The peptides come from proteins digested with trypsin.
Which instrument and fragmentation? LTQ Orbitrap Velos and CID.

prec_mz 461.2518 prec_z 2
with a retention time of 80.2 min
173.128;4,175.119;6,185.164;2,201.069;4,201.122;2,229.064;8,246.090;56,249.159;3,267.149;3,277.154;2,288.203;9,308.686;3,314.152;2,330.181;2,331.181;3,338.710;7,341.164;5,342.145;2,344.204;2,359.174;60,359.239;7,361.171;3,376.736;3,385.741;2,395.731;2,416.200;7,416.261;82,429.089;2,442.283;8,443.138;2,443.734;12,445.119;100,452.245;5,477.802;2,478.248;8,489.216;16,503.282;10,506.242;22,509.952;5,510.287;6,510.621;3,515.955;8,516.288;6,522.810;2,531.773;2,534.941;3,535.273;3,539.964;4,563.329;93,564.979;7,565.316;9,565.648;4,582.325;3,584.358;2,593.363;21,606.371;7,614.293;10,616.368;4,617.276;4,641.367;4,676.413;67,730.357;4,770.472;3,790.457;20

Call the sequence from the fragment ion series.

Precursor: m/z 461.2518; charge: 2+; neutral mass: 920.489 Da.

Take water plus a proton (19.018) as the start and read the y series from the C-terminus:
y1 175.119: +156.101 = R
y2 288.203: +113.084 = L/I
y3 359.239: +71.036 = A
y4 416.261: +57.022 = G
y5 563.329: +147.068 = F
y6 676.413: +113.084 = L/I
y7 790.457: +114.044 = N
The gap from the last y ion to the whole peptide (MH+) is 131.04, which corresponds to M

Beginning at a proton (1.007), read the b ions from the N-terminus:
b2 246.090: +245.083 = maybe M + N; order not shown
b3 359.174: +113.084 = L/I
b4 506.242: +147.068 = F

For the matched peptide, MNLFGALR, the calculated mass is 920.490 Da. Telling L from I takes more than these masses.

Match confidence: 98%
Fragment matches: {"y(1)": 175.119, "y(2)": 288.203, "y(3)": 359.239, "y(4)": 416.261, "y(5)": 563.329, "y(6)": 676.413, "y(6)^2": 338.710, "y(7)": 790.457, "y(7)^2": 395.731, "b(2)": 246.090, "b(3)": 359.174, "b(4)": 506.242, "b(2)-NH3": 229.064, "b(3)-H2O": 341.164, "b(3)-NH3": 342.145, "b(4)-NH3": 489.216, "b(6)-NH3": 617.276, "b(7)-NH3": 730.357, "a(3)": 331.181, "a(4)": 478.248, "parent-H2O^2": 452.245}